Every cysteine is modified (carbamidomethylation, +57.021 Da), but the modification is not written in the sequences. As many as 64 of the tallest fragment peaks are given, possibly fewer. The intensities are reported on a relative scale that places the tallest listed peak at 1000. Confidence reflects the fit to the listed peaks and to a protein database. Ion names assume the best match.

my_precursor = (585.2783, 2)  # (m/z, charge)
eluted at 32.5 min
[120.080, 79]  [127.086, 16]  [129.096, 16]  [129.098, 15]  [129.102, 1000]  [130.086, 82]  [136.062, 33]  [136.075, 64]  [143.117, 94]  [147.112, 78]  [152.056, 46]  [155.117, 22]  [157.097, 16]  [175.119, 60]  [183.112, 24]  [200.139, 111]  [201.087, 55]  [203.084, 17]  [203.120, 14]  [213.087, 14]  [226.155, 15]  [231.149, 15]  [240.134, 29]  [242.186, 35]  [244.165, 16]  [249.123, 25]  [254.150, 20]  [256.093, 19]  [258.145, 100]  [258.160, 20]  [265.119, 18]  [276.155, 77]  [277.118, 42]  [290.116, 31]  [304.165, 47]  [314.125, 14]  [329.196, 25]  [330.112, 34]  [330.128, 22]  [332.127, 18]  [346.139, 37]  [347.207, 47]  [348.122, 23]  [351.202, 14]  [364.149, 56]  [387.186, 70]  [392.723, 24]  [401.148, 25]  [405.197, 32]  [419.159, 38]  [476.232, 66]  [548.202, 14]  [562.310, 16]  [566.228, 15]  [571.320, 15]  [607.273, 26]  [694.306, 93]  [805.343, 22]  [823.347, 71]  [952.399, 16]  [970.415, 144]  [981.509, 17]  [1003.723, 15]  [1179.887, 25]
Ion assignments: 147.112 = y1, 276.155 = y2, 405.197 = y3, 476.232 = y4, 607.273 = y5, 694.306 = y6, 823.347 = y7, 970.415 = y8, 200.139 = b2, 347.207 = b3, 129.102 = y1-H2O, 130.086 = y1-NH3, 258.145 = y2-H2O, 387.186 = y3-H2O, 805.343 = y7-H2O, 952.399 = y8-H2O, 183.112 = b2-NH3, 329.196 = b3-H2O, 290.116 = internal-SMA, 330.112 = internal-ESM-H2O, 330.128 = internal-AEE, 332.127 = internal-MAE, 346.139 = internal-FES-H2O, 348.122 = internal-ESM, 364.149 = internal-FES, 419.159 = internal-ESMA, 120.080 = imm. F
Possible peptides: {"AKFESMAEEK": 0.99}
Mass error: -1.2 ppm; Explained intensity: 71%; Observed mass: 1168.542 Da

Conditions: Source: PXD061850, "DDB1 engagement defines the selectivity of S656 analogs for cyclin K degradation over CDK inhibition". The biological material was derived from Homo sapiens. Experimental condition: strain: OCI-AML5; material: cells. Enzyme: trypsin. The peptide ions were fragmented by HCD; the mass spectrometer was Q Exactive HF.